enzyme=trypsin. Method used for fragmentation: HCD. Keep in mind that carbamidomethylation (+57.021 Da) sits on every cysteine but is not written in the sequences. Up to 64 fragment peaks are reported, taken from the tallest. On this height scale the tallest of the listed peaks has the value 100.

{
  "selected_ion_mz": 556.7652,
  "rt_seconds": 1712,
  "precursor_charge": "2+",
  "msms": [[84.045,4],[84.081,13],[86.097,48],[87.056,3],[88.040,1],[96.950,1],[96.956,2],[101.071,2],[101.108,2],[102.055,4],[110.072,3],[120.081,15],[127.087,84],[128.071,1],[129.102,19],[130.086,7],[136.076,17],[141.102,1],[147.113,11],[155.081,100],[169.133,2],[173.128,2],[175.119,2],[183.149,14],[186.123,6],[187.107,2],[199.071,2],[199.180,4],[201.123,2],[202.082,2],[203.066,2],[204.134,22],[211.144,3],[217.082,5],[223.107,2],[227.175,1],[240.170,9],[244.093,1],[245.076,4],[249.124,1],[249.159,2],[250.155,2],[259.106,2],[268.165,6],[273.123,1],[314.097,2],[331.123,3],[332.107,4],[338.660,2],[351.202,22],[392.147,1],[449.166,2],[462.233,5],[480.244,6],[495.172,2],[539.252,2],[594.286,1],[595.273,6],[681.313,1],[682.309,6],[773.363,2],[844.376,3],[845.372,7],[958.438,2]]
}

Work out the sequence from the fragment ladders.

Neutral precursor mass: 1111.516 Da, from m/z 556.7652 at charge 2+.

y series | from C-terminus | start H2O + H+ (19.018):
y1 147.113: +128.095 = K
y2 204.134: +57.021 = G
y3 351.202: +147.068 = F
y4 480.244: +129.042 = E
y5 595.273: +115.029 = perhaps D
y6 682.309: +87.036 = S
y7 845.372: +163.063 = Y
y8 958.438: +113.066 = L/I
Remainder from the last y ion to MH+: 154.09 = maybe G + P; order not shown

b ions read from the N-terminal end; the starting point is a proton (1.007):
b2 155.081: +154.074 = maybe G + P; order not shown
b3 268.165: +113.084 = L/I

Combined: [154.074 Da]LYS[115.029 Da]EFGK. These steps give only the mass of each gap. Mass does not tell L from I, so L stands for either.

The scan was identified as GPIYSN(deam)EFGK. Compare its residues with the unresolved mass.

154.074: GP, 154.074 by calculation
115.029: N(deam), 115.027 by calculation
The peptide's calculated mass is 1111.519 Da.

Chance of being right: 0.98
What each peak is:
84.05	imm E-H2O
84.08	imm K-NH3
86.10	imm L/I
101.11	imm K
102.06	imm E
120.08	imm F
127.09	a2
129.10	y1-H2O
130.09	y1-NH3
136.08	imm Y
147.11	y1
155.08	b2
183.15	PI-CO internal
186.12	y2-H2O
187.11	y2-NH3
203.07	SN(deam) internal
204.13	y2
211.14	PI internal
217.08	N(deam)E-CO internal
240.17	a3
245.08	N(deam)E internal
250.16	b3-H2O
268.17	b3
314.10	SN(deam)E-H2O internal
332.11	SN(deam)E internal
351.20	y3
392.15	N(deam)EF internal
449.17	N(deam)EFG internal
462.23	y4-H2O
480.24	y4
495.17	YSN(deam)E internal
595.27	y5
682.31	y6
845.37	y7
958.44	y8